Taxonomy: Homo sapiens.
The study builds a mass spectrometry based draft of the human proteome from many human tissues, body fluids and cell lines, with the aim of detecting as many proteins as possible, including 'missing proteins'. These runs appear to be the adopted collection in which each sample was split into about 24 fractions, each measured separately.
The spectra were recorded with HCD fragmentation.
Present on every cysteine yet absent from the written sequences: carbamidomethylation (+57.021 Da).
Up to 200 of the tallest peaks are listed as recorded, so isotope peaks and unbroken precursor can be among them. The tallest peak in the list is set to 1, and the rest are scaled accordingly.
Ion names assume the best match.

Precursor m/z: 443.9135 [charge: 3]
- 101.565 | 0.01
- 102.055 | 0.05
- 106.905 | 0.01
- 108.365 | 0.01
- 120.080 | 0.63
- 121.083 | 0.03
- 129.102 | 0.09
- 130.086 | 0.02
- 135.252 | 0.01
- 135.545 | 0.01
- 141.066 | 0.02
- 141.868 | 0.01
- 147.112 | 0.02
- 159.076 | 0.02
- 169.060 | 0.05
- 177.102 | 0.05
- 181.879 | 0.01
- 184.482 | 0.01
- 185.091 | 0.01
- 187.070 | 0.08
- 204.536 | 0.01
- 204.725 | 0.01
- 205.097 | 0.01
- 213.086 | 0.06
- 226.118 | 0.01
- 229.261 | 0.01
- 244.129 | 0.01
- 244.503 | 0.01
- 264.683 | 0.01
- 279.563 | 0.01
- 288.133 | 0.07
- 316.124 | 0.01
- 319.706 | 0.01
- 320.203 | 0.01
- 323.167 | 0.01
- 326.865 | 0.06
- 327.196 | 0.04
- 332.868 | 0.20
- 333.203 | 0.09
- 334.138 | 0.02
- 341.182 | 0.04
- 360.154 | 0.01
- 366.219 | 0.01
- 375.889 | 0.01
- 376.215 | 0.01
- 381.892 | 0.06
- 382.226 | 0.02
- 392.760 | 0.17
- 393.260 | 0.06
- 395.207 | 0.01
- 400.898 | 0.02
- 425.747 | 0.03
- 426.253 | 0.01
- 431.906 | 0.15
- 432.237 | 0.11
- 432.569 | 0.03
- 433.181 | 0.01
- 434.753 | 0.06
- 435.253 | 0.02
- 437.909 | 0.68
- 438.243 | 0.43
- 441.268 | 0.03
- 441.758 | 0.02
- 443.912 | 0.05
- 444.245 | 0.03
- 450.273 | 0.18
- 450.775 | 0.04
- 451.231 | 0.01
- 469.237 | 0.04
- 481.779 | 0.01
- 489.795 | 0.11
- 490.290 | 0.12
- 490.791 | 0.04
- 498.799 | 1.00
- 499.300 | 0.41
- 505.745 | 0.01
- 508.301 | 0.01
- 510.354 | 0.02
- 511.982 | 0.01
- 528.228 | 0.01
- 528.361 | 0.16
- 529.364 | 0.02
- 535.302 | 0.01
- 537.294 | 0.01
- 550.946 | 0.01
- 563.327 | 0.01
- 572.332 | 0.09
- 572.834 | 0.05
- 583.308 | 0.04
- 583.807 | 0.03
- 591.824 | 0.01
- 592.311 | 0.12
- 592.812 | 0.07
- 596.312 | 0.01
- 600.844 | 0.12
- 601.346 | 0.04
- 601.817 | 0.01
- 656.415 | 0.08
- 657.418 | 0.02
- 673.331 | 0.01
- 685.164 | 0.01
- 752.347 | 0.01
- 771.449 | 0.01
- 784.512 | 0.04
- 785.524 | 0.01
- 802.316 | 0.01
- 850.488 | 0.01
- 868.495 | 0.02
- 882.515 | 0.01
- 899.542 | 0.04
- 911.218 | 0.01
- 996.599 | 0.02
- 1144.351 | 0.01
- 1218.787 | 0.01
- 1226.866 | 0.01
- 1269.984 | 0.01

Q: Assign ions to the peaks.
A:
| m/z | ion |
|---|---|
| 102.055 | a1 |
| 120.080 | imm F |
| 121.083 | imm F isotope |
| 129.102 | y1-H2O |
| 130.086 | y1-NH3 |
| 147.112 | y1 |
| 159.076 | a2 |
| 169.060 | b2-H2O |
| 177.102 | internal-GF-CO |
| 185.091 | internal-PD-CO |
| 187.070 | b2 |
| 205.097 | internal-GF |
| 213.086 | internal-PD |
| 226.118 | internal-QP |
| 244.129 | internal-DK |
| 264.683 | y4++ |
| 320.203 | y5-NH3++ |
| 332.868 | y8+++ |
| 333.203 | y8+++ isotope |
| 334.138 | b3 |
| 341.182 | internal-PDK |
| 360.154 | internal-FPD |
| 381.892 | y9+++ |
| 382.226 | y9+++ isotope |
| 392.760 | y6++ |
| 393.260 | y6++ isotope |
| 400.898 | y10+++ |
| 437.909 | precursor-H2O+++ |
| 438.243 | precursor-H2O+++ isotope |
| 441.268 | y7-H2O++ |
| 441.758 | y7-NH3++ |
| 443.912 | precursor+++ |
| 444.245 | precursor+++ isotope |
| 450.273 | y7++ |
| 450.775 | y7++ isotope |
| 469.237 | internal-PDKQ |
| 489.795 | y8-H2O++ |
| 490.290 | y8-NH3++ |
| 490.791 | y8-NH3++ isotope |
| 498.799 | y8++ |
| 499.300 | y8++ isotope |
| 528.361 | y4 |
| 529.364 | y4 isotope |
| 563.327 | y9-H2O++ |
| 572.332 | y9++ |
| 572.834 | y9++ isotope |
| 583.308 | b10-H2O++ |
| 583.807 | b10-H2O++ isotope |
| 592.311 | b10++ |
| 592.812 | b10++ isotope |
| 600.844 | y10++ |
| 601.346 | y10++ isotope |
| 656.415 | y5 |
| 657.418 | y5 isotope |
| 784.512 | y6 |
| 882.515 | y7-NH3 |
| 899.542 | y7 |
| 996.599 | y8 |

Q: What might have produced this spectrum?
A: EGFPDKQPRKK
Est. probability: 0.99
Could also be: -